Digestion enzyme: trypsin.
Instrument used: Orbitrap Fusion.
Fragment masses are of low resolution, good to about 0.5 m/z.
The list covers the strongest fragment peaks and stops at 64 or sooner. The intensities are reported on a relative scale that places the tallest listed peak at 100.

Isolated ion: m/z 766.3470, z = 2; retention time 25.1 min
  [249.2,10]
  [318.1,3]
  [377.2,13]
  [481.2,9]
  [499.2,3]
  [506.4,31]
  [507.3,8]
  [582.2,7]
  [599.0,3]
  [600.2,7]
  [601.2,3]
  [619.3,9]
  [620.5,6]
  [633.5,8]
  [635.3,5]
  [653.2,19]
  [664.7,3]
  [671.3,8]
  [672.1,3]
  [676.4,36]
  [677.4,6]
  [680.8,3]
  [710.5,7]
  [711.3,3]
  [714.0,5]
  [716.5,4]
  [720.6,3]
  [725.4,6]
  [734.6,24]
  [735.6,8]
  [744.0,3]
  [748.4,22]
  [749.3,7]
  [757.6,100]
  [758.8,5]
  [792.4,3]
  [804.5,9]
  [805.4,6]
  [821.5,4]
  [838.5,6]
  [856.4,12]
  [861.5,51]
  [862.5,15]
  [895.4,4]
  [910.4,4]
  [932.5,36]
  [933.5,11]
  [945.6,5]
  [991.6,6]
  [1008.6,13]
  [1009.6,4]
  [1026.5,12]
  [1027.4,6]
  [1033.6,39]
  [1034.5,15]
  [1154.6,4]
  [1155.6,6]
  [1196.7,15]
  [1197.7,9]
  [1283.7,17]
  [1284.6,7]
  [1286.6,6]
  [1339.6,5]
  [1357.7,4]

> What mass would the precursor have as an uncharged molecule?
It is 1530.679 Da, since (m/z − 1.00728) × 2 gives that value.

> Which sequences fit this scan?
M[Oxidation]TSYTAGQGIEMAR
Reliability: very high
Competing matches: none in contention

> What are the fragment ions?
y3 (377.2) | y4 (506.4) | y5 (619.3) | y6 (676.4) | y7 (804.5) | y8 (861.5) | y9 (932.5) | y10 (1033.6) | y11 (1196.7) | y11^2+ (599.0) | y12 (1283.7) | b2 (249.2) | b4 (499.2) | b5 (600.2) | b6 (671.3) | b8 (856.4) | b10 (1026.5) | b11 (1155.6) | b12 (1286.6) | b13 (1357.7) | y12-18^2+ (633.5) | b4-18 (481.2) | b5-18 (582.2) | b6-18 (653.2) | b7-18 (710.5) | b8-18 (838.5) | b9-18 (895.4) | b10-18 (1008.6) | b13-18 (1339.6) | prec-18^2+ (757.6) | y4 isotope (507.3) | b5 isotope (601.2) | b6 isotope (672.1) | y6 isotope (677.4) | y8 isotope (862.5) | y9 isotope (933.5) | b10 isotope (1027.4) | y10 isotope (1034.5) | y11 isotope (1197.7) | y12 isotope (1284.6)